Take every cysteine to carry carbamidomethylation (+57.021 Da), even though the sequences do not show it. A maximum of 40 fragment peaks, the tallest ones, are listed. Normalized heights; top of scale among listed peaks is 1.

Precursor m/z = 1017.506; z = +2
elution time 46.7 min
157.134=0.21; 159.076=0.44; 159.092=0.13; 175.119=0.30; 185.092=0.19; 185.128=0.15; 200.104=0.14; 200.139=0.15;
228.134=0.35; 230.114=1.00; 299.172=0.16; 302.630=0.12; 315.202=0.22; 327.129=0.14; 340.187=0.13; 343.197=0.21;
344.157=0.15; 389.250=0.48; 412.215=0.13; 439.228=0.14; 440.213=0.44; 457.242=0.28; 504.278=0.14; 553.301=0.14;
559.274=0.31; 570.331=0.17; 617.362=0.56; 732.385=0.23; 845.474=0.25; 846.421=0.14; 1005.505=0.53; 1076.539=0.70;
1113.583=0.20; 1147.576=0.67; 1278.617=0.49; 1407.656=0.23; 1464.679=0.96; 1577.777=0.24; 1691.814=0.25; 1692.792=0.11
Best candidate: SAAINLGEMAACLDLDTLR - confident, 99%
PTMs: only the fixed ones
Calculated monoisotopic mass: 2032.9922 Da
Cleavages seen: 16 of 18
Taxon: Echinococcus multilocularis
Order not fixed by the main ion series: S1-A2, T17-L18
Assigned peaks: int AI-CO = 157.134, b_2 = 159.076, y_1 = 175.119, int AI = 185.128, int IN-CO = 200.139, int IN = 228.134, b_3 = 230.114, int AIN = 299.172, a_4 = 315.202, b_4 = 343.197, y_3 = 389.250, b_5-H2O = 439.228, b_5-NH3 = 440.213, b_5 = 457.242, y_4 = 504.278, b_6-NH3 = 553.301, b_6 = 570.331, y_5 = 617.362, y_6 = 732.385, y_7 = 845.474, y_8 = 1005.505, y_9 = 1076.539, y_10 = 1147.576, y_11 = 1278.617, y_12 = 1407.656, y_13 = 1464.679, y_14 = 1577.777, y_15 = 1691.814

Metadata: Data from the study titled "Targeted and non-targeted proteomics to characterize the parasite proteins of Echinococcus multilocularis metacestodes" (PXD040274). The sample was prepared from Echinococcus multilocularis. Sample conditions: material: metacestode vesicle tissue; method: nanoLC C18, Q Exactive, data-dependent label-free. Protein digestion was performed with trypsin. Ions fragmented via HCD.